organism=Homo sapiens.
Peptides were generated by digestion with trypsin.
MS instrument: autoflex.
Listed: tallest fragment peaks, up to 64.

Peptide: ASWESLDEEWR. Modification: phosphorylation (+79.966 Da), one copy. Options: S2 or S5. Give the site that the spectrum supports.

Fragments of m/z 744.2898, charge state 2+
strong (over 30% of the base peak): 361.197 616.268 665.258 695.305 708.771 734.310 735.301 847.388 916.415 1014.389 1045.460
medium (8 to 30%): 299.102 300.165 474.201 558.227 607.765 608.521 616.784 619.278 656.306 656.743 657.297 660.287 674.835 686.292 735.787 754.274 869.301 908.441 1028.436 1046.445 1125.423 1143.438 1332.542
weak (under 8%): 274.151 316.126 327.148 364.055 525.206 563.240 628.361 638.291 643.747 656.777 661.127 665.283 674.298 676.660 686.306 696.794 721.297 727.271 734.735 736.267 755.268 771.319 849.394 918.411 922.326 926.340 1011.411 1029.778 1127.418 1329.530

ion(s): y9 2+ at 665.258, y7 at 1014.389 and y8 at 1143.438 | fits: S5 | does not fit: S2. Assigned site S5: ASWES(ph)LDEEWR.

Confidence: high
Identified fragments: 361.197 y2, 619.278 y4, 734.310 y5, 847.388 y6, 1014.389 y7, 1143.438 y8, 1329.530 y9, 665.258 y9 2+, 708.771 y10 2+, 474.201 b4, 754.274 b6, 869.301 b7, 916.415 y7-H3PO4, 1045.460 y8-H3PO4, 1125.423 y8-H2O, 616.268 y9-H3PO4 2+, 656.743 y9-NH3 2+, 327.148 b3-H2O, 656.306 b6-H3PO4, 736.267 b6-H2O, 771.319 b7-H3PO4, 695.305 precursor-H3PO4 2+, 735.301 precursor-H2O 2+, 735.787 precursor-NH3 2+, 316.126 int(WE)